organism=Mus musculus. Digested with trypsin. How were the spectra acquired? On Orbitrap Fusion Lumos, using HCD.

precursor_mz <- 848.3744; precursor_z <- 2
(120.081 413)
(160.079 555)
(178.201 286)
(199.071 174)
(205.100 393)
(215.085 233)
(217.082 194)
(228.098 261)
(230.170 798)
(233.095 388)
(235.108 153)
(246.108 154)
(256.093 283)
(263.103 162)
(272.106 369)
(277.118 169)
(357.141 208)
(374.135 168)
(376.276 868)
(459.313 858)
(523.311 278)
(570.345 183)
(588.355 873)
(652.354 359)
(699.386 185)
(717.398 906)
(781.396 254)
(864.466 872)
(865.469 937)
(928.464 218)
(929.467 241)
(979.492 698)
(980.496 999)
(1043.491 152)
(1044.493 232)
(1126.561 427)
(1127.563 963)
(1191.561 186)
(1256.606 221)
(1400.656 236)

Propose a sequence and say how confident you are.
MTGSEFDFEEM(ox)K(tmt) 0.99

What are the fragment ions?
120.081 [imm(F)]; 205.100 [a2]; 215.085 [b2-H2O]; 228.098 [internal-TGS-H2O]; 230.170 [cleaved tag]; 233.095 [b2]; 246.108 [internal-TGS]; 272.106 [b3-H2O]; 376.276 [y1]; 459.313 [y2-CH4SO]; 523.311 [y2]; 588.355 [y3-CH4SO]; 652.354 [y3]; 717.398 [y4-CH4SO]; 781.396 [y4]; 864.466 [y5-CH4SO]; 865.469 [y5-CH4SO 13C]; 928.464 [y5]; 929.467 [y5 13C]; 979.492 [y6-CH4SO]; 1043.491 [y6]; 1126.561 [y7-CH4SO]